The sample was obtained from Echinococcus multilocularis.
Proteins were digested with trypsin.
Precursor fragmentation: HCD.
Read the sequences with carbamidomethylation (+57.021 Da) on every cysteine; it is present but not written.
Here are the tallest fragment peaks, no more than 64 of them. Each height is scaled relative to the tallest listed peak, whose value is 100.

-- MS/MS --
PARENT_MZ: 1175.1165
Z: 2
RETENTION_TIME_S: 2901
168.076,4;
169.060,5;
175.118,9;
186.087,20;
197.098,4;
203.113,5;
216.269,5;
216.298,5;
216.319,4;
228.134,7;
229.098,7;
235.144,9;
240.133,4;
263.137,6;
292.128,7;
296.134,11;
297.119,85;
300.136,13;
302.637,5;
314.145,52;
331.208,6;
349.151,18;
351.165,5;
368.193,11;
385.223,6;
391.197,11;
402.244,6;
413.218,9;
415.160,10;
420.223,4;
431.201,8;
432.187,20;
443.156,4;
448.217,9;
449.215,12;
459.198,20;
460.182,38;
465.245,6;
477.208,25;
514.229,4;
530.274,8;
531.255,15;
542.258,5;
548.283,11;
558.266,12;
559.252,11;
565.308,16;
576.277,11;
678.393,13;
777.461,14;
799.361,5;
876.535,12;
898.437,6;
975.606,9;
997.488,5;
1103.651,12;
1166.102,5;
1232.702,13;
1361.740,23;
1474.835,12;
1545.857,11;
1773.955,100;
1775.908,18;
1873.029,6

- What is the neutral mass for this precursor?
  2348.218 Da, found by subtracting 1.00728 from the m/z and multiplying the difference by 2.

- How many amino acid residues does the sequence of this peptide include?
  21 amino acid residues.

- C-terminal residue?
  That is arginine (R).

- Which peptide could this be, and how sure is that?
  QGQYVPMAIEEQVVVIYAGVR (confidence 99%)

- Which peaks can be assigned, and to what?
  168.076 b_2-H2O, 169.060 b_2-NH3, 175.118 y_1, 186.087 b_2, 228.134 int(QV), 229.098 int(PM), 235.144 int(YV-CO), 263.137 int(YV), 292.128 int(QY), 296.134 b_3-H2O, 297.119 b_3-NH3, 300.136 int(PMA), 314.145 b_3, 331.208 y_3, 349.151 int(GQY), 385.223 y_4-NH3, 391.197 int(QYV), 402.244 y_4, 413.218 int(PMAI), 448.217 int(GQYV), 449.215 a_4, 459.198 b_4-H2O, 460.182 b_4-NH3, 477.208 b_4, 548.283 y_5-NH3, 558.266 b_5-H2O, 559.252 b_5-NH3, 565.308 y_5, 576.277 b_5, 678.393 y_6, 777.461 y_7, 876.535 y_8, 975.606 y_9, 1103.651 y_10, 1166.102 parent-H2O^2, 1232.702 y_11, 1361.740 y_12, 1474.835 y_13, 1545.857 y_14, 1773.955 y_16, 1873.029 y_17